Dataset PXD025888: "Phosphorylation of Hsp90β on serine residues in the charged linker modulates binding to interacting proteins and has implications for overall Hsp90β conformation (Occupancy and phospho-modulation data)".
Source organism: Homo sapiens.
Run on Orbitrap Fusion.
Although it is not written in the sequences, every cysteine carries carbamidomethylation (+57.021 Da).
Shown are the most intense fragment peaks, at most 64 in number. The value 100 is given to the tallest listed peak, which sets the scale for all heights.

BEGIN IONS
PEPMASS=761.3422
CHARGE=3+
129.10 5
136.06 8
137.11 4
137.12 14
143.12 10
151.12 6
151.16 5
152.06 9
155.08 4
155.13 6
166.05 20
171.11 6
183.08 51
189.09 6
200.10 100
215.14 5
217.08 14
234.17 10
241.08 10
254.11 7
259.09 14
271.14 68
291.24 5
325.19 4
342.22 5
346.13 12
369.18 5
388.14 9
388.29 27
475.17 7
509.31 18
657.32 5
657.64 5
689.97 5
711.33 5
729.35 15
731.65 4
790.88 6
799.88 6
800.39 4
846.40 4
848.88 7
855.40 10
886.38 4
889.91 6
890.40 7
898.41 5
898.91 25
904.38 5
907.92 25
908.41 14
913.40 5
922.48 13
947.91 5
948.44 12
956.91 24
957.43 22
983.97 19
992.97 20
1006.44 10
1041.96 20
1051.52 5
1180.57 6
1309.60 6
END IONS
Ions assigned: 155.13 -> y1 | 291.24 -> y2 | 388.29 -> y3 | 729.35 -> y6 | 922.48 -> y8 | 1051.52 -> y9 | 1180.57 -> y10 | 1309.60 -> y11 | 848.88 -> y14^2 | 913.40 -> y15^2 | 956.91 -> y16^2 | 1006.44 -> y17^2 | 1041.96 -> y18^2 | 200.10 -> b2 | 271.14 -> b3 | 137.12 -> y1-H2O | 799.88 -> y14-H3PO4^2 | 904.38 -> y15-H2O^2 | 907.92 -> y16-H3PO4^2 | 947.91 -> y16-H2O^2 | 992.97 -> y18-H3PO4^2 | 183.08 -> b2-NH3 | 254.11 -> b3-NH3 | 143.12 -> int AV-CO | 171.11 -> int AV | 189.09 -> int SE-CO | 217.08 -> int SE | 234.17 -> int PK(+8) | 241.08 -> int EE-H2O | 259.09 -> int EE | 346.13 -> int SEE | 388.14 -> int EEE | 475.17 -> int SEEE | 908.41 -> y16-H3PO4^2 iso1 | 957.43 -> y16^2 iso1
Ranking:
- AQAVSEEEEEEEGK(+8)SSS(ph)PK(+8)K(+8) | likely
- AQAVSEEEEEEEGK(+8)S(ph)SSPK(+8)K(+8) | long shot
- AQAVSEEEEEEEGK(+8)SS(ph)SPK(+8)K(+8) | long shot
The site of the modification is ambiguous.
Protein match: ATP-dependent RNA helicase DDX24 (DDX24, Q9GZR7)
Neutral mass: 2281.005 Da